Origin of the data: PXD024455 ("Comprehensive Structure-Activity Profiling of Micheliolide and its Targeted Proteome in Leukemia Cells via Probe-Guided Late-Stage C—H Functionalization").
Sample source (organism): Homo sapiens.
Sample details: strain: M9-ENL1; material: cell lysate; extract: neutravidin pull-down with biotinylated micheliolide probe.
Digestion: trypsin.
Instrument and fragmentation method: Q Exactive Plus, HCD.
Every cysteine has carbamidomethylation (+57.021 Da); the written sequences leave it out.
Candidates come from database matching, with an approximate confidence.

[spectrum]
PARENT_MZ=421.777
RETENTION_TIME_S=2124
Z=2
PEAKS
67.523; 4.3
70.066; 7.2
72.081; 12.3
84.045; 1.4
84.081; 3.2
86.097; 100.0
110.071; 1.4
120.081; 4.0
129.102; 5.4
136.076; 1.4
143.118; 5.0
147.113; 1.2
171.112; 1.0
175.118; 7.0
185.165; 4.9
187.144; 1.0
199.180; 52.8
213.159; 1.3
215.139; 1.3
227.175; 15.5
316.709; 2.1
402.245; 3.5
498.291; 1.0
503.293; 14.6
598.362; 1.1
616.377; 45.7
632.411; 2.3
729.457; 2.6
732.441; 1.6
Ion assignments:
| m/z | ion |
|---|---|
| 175.118 | y1 |
| 402.245 | y3 |
| 503.293 | y4 |
| 616.377 | y5 |
| 729.457 | y6 |
| 227.175 | b2 |
| 598.362 | y5-H2O |
| 199.180 | a2 |
| 187.144 | internal IT-CO |
| 215.139 | internal IT |
| 72.081 | Imm-V |
| 84.045 | Imm-Q-NH3 |
| 86.097 | Imm-L/I |
Possible identities: {"LIITQVR": "probable", "ILLTNIR": "unlikely"}
More than one sequence is compatible with the scan.
Modified residues: none | Formula: C38H71N11O10 | Calculated monoisotopic mass: 841.5385 Da | Intensity explained: 85% | Cleavages seen: 5 of 6 | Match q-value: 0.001